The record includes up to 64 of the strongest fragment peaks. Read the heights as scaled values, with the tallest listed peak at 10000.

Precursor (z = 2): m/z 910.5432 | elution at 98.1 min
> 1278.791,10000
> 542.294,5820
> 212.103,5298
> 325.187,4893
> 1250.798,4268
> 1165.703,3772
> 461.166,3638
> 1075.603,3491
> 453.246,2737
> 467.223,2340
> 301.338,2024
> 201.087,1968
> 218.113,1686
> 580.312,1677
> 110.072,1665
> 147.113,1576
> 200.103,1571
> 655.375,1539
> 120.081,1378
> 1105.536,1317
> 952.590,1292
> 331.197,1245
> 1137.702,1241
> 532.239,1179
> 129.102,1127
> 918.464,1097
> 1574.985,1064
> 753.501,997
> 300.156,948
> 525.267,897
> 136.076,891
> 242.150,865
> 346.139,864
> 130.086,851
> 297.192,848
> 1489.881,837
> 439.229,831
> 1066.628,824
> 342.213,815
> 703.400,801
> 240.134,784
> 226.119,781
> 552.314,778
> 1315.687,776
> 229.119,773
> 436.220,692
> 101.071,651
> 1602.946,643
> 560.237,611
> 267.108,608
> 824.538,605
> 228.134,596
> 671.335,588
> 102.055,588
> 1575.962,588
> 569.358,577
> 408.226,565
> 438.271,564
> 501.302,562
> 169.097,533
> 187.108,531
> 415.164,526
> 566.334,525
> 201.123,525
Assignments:
y2: 218.11
y3: 331.20
y5: 542.29
y6: 655.38
b7: 753.50
b8: 824.54
b9: 952.59
b11: 1066.63
b12: 1165.70
b13: 1278.79
b15: 1489.88
b16: 1602.95
y2-18: 200.10
y2-17: 201.09
y5-17: 525.27
a12: 1137.70
a13: 1250.80
internal LPN: 325.19
internal LPNI: 438.27
internal PNIQ: 453.25
immonium Q: 101.07
Matches:
1) LLGRVTIAQGGVLPNIQA | probable, 90%
Theoretical neutral mass: 1819.0680 Da; Precursor error: +2.1 ppm; Specificity: one end was not made by the enzyme; Residues the ladder does not order: L1-I7, P14-N15, Q17-A18

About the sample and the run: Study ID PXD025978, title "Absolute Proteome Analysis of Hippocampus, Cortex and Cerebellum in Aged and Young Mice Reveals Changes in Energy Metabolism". Sample origin: Mus musculus. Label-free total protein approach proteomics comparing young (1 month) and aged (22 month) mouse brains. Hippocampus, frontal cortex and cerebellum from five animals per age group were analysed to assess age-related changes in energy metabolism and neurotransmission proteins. Sample details: strain: C57BL/10J; extract: SDS lysate, MED FASP LysC and trypsin digest. Digestion enzyme: trypsin. Setup: Q Exactive HF, HCD.